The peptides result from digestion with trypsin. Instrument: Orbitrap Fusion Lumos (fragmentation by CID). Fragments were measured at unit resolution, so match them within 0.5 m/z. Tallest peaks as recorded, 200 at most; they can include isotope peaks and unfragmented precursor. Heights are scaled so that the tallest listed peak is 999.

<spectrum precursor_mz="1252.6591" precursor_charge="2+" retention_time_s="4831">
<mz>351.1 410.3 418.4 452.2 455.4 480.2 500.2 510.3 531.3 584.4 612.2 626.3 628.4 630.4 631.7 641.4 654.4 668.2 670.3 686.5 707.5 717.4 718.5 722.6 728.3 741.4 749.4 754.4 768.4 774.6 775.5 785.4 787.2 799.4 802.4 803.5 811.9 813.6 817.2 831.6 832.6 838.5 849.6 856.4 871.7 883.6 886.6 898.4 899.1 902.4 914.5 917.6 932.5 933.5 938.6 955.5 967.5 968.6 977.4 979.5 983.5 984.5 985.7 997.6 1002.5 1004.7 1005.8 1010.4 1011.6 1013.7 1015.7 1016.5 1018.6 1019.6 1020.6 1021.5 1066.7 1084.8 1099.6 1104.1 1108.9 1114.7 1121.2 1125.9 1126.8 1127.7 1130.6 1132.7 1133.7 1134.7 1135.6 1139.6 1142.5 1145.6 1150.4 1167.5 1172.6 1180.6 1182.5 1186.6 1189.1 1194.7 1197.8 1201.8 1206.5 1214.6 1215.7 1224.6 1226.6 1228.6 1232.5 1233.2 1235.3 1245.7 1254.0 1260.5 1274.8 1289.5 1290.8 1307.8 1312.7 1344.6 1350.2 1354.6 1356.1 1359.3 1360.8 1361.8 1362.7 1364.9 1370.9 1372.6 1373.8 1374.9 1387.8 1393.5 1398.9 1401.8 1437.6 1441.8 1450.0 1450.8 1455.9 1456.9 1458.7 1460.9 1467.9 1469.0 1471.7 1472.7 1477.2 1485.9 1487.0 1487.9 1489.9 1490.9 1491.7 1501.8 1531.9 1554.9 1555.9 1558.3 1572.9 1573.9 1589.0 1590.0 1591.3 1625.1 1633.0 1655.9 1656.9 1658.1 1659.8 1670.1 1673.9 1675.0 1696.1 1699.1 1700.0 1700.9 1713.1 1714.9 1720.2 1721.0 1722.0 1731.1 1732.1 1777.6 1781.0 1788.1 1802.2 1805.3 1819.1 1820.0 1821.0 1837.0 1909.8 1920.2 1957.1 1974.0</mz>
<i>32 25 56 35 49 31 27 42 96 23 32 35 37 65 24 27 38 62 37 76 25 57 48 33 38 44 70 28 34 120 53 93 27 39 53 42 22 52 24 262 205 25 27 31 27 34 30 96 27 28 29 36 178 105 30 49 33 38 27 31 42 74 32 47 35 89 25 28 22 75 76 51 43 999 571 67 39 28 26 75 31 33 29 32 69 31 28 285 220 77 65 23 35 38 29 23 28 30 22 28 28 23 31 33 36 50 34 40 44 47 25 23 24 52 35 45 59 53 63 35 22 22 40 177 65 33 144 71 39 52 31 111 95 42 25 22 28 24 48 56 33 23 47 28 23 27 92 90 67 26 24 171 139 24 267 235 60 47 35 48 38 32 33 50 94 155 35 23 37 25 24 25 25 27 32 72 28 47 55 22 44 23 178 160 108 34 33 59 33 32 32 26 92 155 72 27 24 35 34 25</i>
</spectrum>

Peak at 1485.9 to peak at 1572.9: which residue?
The observed gap, 87.0, agrees with the residue mass of serine (S), 87.0.

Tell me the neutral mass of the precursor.
2503.304 Da; that is (m/z − 1.00728) times 2.

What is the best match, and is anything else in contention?
  IELGSSVVMVEDLISTGGSVIEAAK 99%

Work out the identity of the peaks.
1019.6: y11
1020.6: y11 13C
1132.7: y12
1489.9: y15
831.6: y9
1490.9: y15 13C
1133.7: y12 13C
1720.2: y17
932.5: y10
1354.6: b13-H2O
1485.9: b14
1721.0: y17 13C
1360.8: y14
1487.0: b14 13C
774.6: y8
1372.6: b13
933.5: y10 13C
531.3: y5
898.4: b9-H2O
1373.8: b13 13C
1589.0: y16
785.4: b8
1819.1: y18
1467.9: b14-H2O
1469.0: b14-H2O 13C
1015.7: b10
686.5: b7
1361.8: y14 13C
1126.8: b11-H2O
418.4: y4
775.5: y8 13C
1016.5: b10 13C
1554.9: b15-H2O
997.6: b10-H2O
1555.9: b15-H2O 13C
1731.1: b17
1572.9: b15
1732.1: b17 13C
1114.7: y12-H2O
1788.1: b18
1673.9: b16
1127.7: b11-H2O 13C
1974.0: b20
1655.9: b16-H2O
1656.9: b16-H2O 13C

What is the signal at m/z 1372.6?
The peak at m/z 1372.6 is the ion b13, which here means the first 13 residues (IELGSSVVMVEDL), charge 1+.

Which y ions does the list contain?
y4, y5, y8, y9, y10, y11, y12, y14, y15, y16, y17 and y18.

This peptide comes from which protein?
Orotate phosphoribosyltransferase (pyrE, U1F323), residues 117 to 141.